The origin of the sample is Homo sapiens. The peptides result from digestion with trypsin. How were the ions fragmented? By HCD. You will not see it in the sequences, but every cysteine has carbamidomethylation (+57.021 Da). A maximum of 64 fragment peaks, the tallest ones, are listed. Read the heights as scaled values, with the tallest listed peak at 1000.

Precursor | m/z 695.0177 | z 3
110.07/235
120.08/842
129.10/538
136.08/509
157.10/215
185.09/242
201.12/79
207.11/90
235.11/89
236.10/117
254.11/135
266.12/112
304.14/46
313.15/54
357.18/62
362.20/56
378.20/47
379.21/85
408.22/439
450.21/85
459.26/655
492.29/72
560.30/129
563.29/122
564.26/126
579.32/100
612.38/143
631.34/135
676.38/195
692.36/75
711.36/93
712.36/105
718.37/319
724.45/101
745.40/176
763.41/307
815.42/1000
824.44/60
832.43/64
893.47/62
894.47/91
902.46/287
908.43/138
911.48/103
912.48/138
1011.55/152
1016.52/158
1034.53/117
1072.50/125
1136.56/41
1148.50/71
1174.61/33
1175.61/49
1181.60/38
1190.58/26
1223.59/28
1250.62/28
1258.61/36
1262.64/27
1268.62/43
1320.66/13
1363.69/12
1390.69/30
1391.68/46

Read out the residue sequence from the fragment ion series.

From precursor m/z 695.0177 and charge 3+, the neutral mass comes to 2082.031 Da.

y ladder from the C-terminus, baseline water + proton = 19.018:
y ion 362.20: +343.18 = unidentified residues
y ion 459.26: +97.06 = P
y ion 560.30: +101.04 = T
y ion 631.34: +71.04 = A
y ion 718.37: +87.03 = S
y ion 815.42: +97.05 = P
y ion 902.46: +87.04 = S
y ion 1136.56: +234.10 = maybe A + Y, or F + S, or H + P; order not shown
y ion 1223.59: +87.03 = S
From the last y ion to the intact peptide (MH+): 859.45 = unidentified residues

b-ion ladder, read starting at the N-terminus, from a single proton (1.007):
b2 185.09: +184.08 = maybe P + S; order not shown
b4 450.21: +265.12 = maybe H + Q; order not shown
b5 563.29: +113.08 = L/I
b6 676.38: +113.09 = L/I
b7 763.41: +87.03 = S
b ion 1034.53: +271.12 = maybe D + R; order not shown
b ion 1181.60: +147.07 = F
b ion 1268.62: +87.02 = S

Between the cleavages of b 763.41 and y 1223.59, by the precursor mass: 97.05 = P
Between the cleavages of b 1034.53 and y 1136.56, by the precursor mass: 87.04 = S

The steps fix [184.08][265.12]LLSPSSFSPSATP[343.18], where a mass stands for residues that they leave open. I and L are not distinguished.

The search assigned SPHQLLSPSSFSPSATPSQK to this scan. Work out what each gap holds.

- SP: calculated 184.085, observed 184.08
- HQ: calculated 265.117, observed 265.12
- SQK: calculated 343.186, observed 343.18
Calculated mass 2082.038 Da; observed 2082.031 Da.

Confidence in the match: 99%
Ions assigned:
y3	362.20
y4	459.26
y5	560.30
y6	631.34
y7	718.37
y8	815.42
y8²⁺	408.22
y9	902.46
y11	1136.56
y12	1223.59
b2	185.09
b4	450.21
b5	563.29
b6	676.38
b7	763.41
b10	1034.53
b11	1181.60
b12	1268.62
y1-H2O	129.10
b3-H2O	304.14
b7-H2O	745.40
b10-H2O	1016.52
b12-H2O	1250.62
a2	157.10
internal-LS	201.12
internal-SF-CO	207.11
internal-SF	235.11
internal-HQ	266.12
internal-PSQ	313.15
internal-PSAT	357.18
internal-HQL	379.21
internal-HQLL	492.29
imm H	110.07
imm F	120.08